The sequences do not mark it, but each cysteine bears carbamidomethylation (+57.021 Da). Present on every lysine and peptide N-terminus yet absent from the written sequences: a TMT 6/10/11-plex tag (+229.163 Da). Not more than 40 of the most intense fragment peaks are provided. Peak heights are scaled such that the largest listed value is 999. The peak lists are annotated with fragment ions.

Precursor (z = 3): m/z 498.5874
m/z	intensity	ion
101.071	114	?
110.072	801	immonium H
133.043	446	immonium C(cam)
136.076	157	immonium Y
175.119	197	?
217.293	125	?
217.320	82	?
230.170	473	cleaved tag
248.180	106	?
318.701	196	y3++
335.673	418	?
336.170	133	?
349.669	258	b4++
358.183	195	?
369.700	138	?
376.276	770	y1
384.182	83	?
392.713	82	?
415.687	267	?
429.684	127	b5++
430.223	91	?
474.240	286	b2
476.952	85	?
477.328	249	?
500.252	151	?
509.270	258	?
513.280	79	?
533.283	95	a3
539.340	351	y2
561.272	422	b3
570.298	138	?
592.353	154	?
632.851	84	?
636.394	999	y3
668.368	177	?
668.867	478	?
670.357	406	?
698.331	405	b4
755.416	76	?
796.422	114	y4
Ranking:
  EDSHCPYK [0.99]
Modified residues: only the fixed ones | Chemical formula: C59[13C]8H102N14[15N]2O20S | Species: Rattus norvegicus

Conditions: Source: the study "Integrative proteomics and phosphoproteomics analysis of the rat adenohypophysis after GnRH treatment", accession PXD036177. The sample was taken from Rattus norvegicus. The sample: material: adenohypophysis; multiplexed conditions: negative control and GnRH (gonadorelin) treated. Proteins were cut into peptides with trypsin. Instrument and fragmentation method: Q Exactive HF, HCD.